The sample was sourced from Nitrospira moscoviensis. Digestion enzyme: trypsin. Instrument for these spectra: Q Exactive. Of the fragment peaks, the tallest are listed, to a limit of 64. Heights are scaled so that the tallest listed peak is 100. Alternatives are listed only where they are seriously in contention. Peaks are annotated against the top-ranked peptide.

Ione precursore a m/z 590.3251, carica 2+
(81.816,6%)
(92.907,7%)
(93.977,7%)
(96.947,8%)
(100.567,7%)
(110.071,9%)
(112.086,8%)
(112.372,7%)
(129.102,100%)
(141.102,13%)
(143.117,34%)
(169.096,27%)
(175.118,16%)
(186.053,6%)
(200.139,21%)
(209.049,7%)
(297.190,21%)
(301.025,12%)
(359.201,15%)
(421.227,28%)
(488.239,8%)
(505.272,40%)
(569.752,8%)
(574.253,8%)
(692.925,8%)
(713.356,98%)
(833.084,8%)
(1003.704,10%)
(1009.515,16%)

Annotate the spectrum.
y1 +R = 175.12; y3 +PS = 359.20; y4 +E = 488.24; y6 +PQ = 713.36; y7^2+ +K = 421.23; y9^2+ +PA = 505.27; a2 = 143.12; PA-28 internal = 141.10; PA internal = 169.10; AK internal = 200.14; PAK internal = 297.19; Imm-R-17 = 112.09

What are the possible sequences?
1. AVPAKPQEPSR (near certain)

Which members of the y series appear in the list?
y1, y3, y4, y6, y7 and y9.

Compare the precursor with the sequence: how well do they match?
Expected m/z 590.3277; deviation -4.3 ppm.

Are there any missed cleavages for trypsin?
Count: 0.

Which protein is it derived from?
Uncharacterized protein (NITMOv2_1058, A0A0K2G9F8), residues 175 to 185.